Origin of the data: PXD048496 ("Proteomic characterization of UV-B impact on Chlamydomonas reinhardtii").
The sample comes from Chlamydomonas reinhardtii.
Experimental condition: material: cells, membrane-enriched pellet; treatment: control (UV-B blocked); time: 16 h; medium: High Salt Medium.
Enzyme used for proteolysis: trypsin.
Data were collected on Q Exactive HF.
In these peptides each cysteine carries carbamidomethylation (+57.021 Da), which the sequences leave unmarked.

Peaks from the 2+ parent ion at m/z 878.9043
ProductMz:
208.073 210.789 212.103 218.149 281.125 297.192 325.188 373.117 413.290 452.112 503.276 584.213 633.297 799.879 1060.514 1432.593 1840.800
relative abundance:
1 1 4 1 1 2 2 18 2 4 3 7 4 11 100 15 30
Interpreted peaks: 218.149 is y(2) +AK, 503.276 is y(5) +EGV, 1060.514 is y(10), 373.117 is b(3) +(-17.03)-QNM(+15.99), 584.213 is b(5) +PN, 208.073 is b(2)-H2O, 633.297 is b(6)-CH4SO, 212.103 is int(PN), 325.188 is int(PNI)
Peptide: (-17.03)-QNM(+15.99)PNIPNCSVEGVAK
Probability correct: 0.90
Modified residues: cyclisation to pyroglutamate on the N-terminus and oxidation on M3; Elemental formula: C72H117N21O26S2; Theoretical neutral mass: 1755.7920 Da; Error: +1.2 ppm; Bonds covered: 5 of 15; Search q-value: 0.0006; From protein: transketolase (CHLRE_02g080200v5, A8IAN1); Location: 574-589; Organism: Chlamydomonas reinhardtii; Residues the ladder does not order: Q1-M3, P4-N5, P7-V11, E12-V14, A15-K16